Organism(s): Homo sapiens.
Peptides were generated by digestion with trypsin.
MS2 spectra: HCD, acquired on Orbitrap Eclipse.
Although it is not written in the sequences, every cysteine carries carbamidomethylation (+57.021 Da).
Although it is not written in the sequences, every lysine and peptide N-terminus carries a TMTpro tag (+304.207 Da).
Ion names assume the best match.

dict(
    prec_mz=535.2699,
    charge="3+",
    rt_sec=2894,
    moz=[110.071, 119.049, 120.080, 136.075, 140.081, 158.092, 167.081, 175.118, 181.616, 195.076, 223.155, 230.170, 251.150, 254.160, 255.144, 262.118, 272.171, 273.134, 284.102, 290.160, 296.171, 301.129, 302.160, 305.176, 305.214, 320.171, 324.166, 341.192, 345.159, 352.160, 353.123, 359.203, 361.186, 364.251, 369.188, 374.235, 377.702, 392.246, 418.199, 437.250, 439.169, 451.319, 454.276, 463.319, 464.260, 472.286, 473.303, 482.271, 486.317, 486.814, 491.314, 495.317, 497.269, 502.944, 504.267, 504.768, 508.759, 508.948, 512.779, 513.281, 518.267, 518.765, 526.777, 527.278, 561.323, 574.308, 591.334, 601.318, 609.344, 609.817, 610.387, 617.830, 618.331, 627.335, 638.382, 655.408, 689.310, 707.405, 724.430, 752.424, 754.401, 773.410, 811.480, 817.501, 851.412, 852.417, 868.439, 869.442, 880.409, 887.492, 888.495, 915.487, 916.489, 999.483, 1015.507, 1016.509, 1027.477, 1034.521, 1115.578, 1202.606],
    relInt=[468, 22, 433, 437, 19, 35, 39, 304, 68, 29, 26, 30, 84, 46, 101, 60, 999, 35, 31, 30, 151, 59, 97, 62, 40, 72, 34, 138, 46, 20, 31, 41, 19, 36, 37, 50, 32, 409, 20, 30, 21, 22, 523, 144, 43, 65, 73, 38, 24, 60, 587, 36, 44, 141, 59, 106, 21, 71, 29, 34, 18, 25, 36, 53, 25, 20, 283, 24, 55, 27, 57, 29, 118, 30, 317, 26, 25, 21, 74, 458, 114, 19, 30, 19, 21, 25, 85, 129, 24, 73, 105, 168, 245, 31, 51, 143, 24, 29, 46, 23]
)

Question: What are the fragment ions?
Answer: 175.118 y_1 +R, 272.171 y_2 +P, 439.169 y_3 +S[Phospho], 689.310 y_5 +HL, 345.159 y_5(2+), 392.246 b_1 +S, 491.314 b_2 +V, 638.382 b_3 +F, 752.424 b_4 +N, 915.487 b_5 +Y, 526.777 b_6(2+) +H, 158.092 y_1-17, 254.160 y_2-18, 255.144 y_2-17, 341.192 y_3-98, 454.276 y_4-98, 591.334 y_5-98, 296.171 y_5-98(2+), 754.401 y_6-98, 377.702 y_6-98(2+), 868.439 y_7-98, 1015.507 y_8-98, 473.303 b_2-18, 518.267 b_6-17(2+), 574.308 b_7-18(2+), 617.830 b_8-98(2+), 364.251 a_1, 463.319 a_2, 610.387 a_3, 724.430 a_4, 887.492 a_5, 223.155 int HL-28, 251.150 int HL, 262.118 int FN, 273.134 int YH-28, 301.129 int YH, 361.186 int VFN, 110.071 immonium H, 120.080 immonium F, 136.075 immonium Y, 305.214 cleaved tag

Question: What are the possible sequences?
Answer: SVFNYHLS[Phospho]PR, 0.99

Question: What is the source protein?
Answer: ETS translocation variant 3 (ETV3, P41162), residues 308 to 317.

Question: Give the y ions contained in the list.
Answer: y1, y2, y3 and y5.

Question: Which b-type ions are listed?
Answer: b1, b2, b3, b4, b5 and b6.

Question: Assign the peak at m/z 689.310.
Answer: The m/z 689.310 peak is y_5, meaning the last 5 residues (HLSPR), charge 1+.